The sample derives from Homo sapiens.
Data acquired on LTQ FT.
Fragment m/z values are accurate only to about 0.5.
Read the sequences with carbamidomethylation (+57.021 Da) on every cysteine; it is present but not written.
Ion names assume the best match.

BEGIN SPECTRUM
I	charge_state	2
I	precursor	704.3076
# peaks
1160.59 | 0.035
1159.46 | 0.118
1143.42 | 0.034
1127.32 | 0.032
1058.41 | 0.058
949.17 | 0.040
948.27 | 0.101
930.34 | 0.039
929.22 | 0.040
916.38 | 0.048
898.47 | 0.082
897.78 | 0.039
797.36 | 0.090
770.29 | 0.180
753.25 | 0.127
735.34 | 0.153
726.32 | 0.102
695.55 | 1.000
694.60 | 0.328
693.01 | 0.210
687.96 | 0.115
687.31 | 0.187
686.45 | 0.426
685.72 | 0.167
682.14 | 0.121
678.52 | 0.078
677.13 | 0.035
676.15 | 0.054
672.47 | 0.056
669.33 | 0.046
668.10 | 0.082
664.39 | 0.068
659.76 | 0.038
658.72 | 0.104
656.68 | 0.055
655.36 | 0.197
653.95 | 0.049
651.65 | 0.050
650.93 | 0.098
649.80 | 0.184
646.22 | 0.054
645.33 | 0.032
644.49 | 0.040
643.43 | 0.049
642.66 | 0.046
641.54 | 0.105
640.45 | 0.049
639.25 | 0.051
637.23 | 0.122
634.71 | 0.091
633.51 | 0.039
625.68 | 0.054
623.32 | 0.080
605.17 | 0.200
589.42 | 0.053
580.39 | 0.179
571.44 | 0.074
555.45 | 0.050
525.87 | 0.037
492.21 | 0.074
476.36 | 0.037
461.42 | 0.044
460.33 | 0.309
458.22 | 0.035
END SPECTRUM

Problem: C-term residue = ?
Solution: K, lysine.

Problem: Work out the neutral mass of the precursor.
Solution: The value is 1406.601 Da, the product of (m/z − 1.00728) and 2.

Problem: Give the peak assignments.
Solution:
580.39: y10++
637.23: y5-H2O
655.36: y5
682.14: b6
695.55: precursor-H2O++
726.32: y6
735.34: b7-H2O
753.25: b7
797.36: y7
898.47: y8
916.38: b8
1058.41: y9
1159.46: y10
1160.59: y10 13C

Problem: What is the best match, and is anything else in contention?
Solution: TFTCTAAYP[Oxidation]ESK[Oxidation], very strong, 99%